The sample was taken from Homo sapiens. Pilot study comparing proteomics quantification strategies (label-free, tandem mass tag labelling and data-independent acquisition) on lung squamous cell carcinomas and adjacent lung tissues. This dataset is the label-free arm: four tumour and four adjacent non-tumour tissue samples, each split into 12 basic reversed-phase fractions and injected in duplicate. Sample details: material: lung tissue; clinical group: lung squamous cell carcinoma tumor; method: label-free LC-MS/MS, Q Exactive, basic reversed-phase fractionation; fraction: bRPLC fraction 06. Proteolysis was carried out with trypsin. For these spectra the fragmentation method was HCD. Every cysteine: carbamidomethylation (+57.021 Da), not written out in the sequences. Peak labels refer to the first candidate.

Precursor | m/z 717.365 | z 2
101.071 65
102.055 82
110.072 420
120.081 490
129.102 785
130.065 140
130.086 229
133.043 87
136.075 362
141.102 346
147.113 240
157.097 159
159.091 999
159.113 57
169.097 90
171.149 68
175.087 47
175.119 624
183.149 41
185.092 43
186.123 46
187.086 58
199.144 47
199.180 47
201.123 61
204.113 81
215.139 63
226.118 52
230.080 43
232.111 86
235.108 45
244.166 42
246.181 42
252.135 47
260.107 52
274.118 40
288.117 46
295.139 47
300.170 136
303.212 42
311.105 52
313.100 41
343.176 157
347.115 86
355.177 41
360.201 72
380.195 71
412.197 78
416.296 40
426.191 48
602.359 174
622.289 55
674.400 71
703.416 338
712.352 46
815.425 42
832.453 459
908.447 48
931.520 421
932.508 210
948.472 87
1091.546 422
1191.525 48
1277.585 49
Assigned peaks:
175.119 y(1) +R
303.212 y(2) +K
416.296 y(3) +I
602.359 y(5) +GE
703.416 y(6) +T
832.453 y(7) +E
931.520 y(8) +V
1091.546 y(9) +C
157.097 b(1) +[+43.0058]-L
343.176 b(2) +W
815.425 y(7)-17
129.102 a(1)
232.111 int CV-28
260.107 int CV
288.117 int ETG
347.115 int WC
102.055 imm. E
133.043 imm. C(cam)
159.091 imm. W
Candidate sequences: {"[+43.0058]-LWCVETGEIKR": "high, 99%"}
Modifications: carbamylation on the N-terminus | Elemental formula: C62H100N18O19S | Monoisotopic mass: 1432.7133 Da | Explained intensity: 53% | Residues whose order the peaks leave open: G7-E8